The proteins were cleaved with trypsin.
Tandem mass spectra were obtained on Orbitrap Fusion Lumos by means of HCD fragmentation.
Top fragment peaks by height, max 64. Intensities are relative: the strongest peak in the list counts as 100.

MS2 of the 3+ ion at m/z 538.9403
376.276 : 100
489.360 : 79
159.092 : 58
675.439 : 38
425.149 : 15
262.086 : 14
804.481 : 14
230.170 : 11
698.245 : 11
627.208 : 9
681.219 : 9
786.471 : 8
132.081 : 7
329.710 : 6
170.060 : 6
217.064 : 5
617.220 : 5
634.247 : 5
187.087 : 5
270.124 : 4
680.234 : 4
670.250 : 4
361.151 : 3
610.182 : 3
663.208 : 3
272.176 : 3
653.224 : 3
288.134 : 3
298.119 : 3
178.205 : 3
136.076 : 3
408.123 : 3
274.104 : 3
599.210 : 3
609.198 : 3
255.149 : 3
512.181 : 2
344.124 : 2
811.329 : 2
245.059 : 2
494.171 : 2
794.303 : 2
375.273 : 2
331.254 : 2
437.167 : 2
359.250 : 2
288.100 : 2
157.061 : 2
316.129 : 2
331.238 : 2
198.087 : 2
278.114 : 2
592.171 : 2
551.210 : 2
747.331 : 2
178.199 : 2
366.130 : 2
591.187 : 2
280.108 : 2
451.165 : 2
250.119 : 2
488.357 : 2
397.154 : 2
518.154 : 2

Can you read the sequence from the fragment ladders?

Converting the precursor at m/z 538.9403 (3+) to neutral mass gives 1613.799 Da.

The y ladder begins at 19.018 (water plus a proton) and is read from the C-terminus:
y1 376.276: +357.258 = K(+229.16)
y2 489.360: +113.084 = L/I
y3 675.439: +186.079 = W
y4 804.481: +129.042 = E
Intact peptide (MH+) less the final y ion: 810.33 = residues left unassigned

b-ion series, N-terminus onward, starting at 1.007 (a proton):
b2 262.086: +261.079 = a gap that may be C(+57.02) + T, or M(+15.99) + N (this step gives no order)
b3 425.149: +163.063 = Y
b4 512.181: +87.032 = S
b5 627.208: +115.027 = D
b6 698.245: +71.037 = A
b7 811.329: +113.084 = L/I

From these steps alone: <gap 261.079>YSDALEWLK(+229.16). Each L may be isoleucine.

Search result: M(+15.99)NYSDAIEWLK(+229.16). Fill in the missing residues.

- M(+15.99)N: calculated 261.078, observed 261.079
Peptide mass: 1613.796 Da (calculated).

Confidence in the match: high, 99%
Peak identities:
- y1, 376.276
- y2, 489.360
- imm(W), 159.092
- y3, 675.439
- b3, 425.149
- b2, 262.086
- y4, 804.481
- tag ion, 230.170
- b6, 698.245
- b5, 627.208
- b6-NH3, 681.219
- y4-H2O, 786.471
- y3-NH3 2+, 329.710
- b6-CH4SO, 634.247
- b6-H2O, 680.234
- a6, 670.250
- b3-CH4SO, 361.151
- b5-NH3, 610.182
- int(EW-CO), 288.134
- int(EW-H2O), 298.119
- imm(Y), 136.076
- b3-NH3, 408.123
- int(SDA), 274.104
- a5, 599.210
- b5-H2O, 609.198
- b4, 512.181
- b7, 811.329
- b2-NH3, 245.059
- b4-H2O, 494.171
- b7-NH3, 794.303
- int(YSDA), 437.167
- y1-NH3, 359.250
- int(EW), 316.129
- b2-CH4SO, 198.087
- int(NY), 278.114
- b7-CH4SO, 747.331
- int(YSD), 366.130
- int(NY-CO), 250.119
- a3, 397.154